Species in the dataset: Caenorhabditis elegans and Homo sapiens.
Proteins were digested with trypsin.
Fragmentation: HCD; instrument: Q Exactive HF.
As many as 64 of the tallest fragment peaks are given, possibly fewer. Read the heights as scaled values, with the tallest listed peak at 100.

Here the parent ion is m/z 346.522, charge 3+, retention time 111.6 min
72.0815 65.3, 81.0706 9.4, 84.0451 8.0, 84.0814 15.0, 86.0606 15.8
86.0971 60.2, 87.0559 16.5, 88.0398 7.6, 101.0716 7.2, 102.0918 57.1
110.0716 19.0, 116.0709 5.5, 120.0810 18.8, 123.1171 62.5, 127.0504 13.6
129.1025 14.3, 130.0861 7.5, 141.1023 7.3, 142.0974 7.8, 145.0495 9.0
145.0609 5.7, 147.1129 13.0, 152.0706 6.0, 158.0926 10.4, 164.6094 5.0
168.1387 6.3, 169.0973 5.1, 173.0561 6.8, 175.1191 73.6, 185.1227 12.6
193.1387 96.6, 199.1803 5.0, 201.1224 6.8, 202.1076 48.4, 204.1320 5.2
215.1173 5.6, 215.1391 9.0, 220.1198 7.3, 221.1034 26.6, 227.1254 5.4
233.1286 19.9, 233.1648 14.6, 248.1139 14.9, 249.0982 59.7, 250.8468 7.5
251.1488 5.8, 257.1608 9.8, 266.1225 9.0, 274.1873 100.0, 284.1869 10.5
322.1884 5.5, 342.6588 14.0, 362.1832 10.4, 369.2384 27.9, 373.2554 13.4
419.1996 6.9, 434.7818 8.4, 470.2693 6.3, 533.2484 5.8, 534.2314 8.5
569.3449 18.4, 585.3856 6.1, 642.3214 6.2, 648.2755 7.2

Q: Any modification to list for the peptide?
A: Modifications to report: none.

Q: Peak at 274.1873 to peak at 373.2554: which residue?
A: Taking the difference yields 99.0681, in agreement with valine (V), residue mass 99.0684.

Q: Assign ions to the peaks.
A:
72.0815: V immonium
84.0451: Q-17 immonium
86.0971: L/I immonium
87.0559: N immonium
88.0398: D immonium
101.0716: a1
110.0716: H immonium
145.0609: int GD-28
158.0926: y1-17
173.0561: int GD
175.1191: y1
248.1139: b2-18
249.0982: b2-17
251.1488: int HL
257.1608: y2-17
266.1225: b2
274.1873: y2
362.1832: b3-17
373.2554: y3
419.1996: b4-17
470.2693: y4-17
533.2484: b5-18
534.2314: b5-17
642.3214: y6-17
648.2755: b6-17

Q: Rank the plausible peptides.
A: QHLGDNVVR
Confidence: almost certain